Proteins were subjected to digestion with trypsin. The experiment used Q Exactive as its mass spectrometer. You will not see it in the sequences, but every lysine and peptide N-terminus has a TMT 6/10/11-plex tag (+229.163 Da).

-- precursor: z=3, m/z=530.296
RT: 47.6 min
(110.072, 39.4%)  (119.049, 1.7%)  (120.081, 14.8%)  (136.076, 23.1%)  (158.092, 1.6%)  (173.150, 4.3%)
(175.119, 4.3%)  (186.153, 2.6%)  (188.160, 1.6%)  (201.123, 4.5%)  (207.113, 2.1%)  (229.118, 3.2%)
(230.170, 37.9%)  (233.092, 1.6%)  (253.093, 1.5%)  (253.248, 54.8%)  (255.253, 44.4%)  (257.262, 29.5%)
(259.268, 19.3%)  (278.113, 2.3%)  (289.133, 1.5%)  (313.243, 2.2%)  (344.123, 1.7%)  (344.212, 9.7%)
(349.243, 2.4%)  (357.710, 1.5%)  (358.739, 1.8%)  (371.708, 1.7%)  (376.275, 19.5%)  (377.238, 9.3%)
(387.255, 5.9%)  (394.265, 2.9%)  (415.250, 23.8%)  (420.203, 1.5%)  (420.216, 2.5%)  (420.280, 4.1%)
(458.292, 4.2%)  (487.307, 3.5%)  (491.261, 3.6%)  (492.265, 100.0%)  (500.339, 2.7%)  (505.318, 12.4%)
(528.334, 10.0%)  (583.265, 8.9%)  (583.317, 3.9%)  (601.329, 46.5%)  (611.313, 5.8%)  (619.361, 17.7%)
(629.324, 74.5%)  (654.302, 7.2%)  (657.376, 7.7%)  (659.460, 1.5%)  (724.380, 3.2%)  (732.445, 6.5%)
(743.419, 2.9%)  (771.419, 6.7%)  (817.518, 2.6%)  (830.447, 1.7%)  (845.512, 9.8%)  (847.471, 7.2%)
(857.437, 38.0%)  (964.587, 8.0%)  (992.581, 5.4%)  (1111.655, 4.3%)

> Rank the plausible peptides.
FDHIDINEK 99%

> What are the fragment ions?
110.072 (Imm-H), 120.081 (Imm-F), 201.123 (ID-CO internal), 229.118 (ID internal), 230.170 (whole tag), 253.093 (DH internal), 349.243 (a1), 371.708 (b4++), 376.275 (y1), 377.238 (b1), 420.216 (b5-H2O++), 487.307 (y2-H2O), 492.265 (b2), 505.318 (y2), 601.329 (a3), 611.313 (b3-H2O), 619.361 (y3), 629.324 (b3), 732.445 (y4), 830.447 (y5-NH3), 847.471 (y5), 857.437 (b5)

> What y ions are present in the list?
y1, y2, y3, y4 and y5.

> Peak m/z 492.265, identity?
The peak at m/z 492.265 belongs to b2, i.e. the first 2 residues (FD), charge 1+.

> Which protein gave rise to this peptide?
Ig-like domain-containing protein (KIW84_077127, A0A9D4VYB9, Pisum sativum), residues 724 to 732.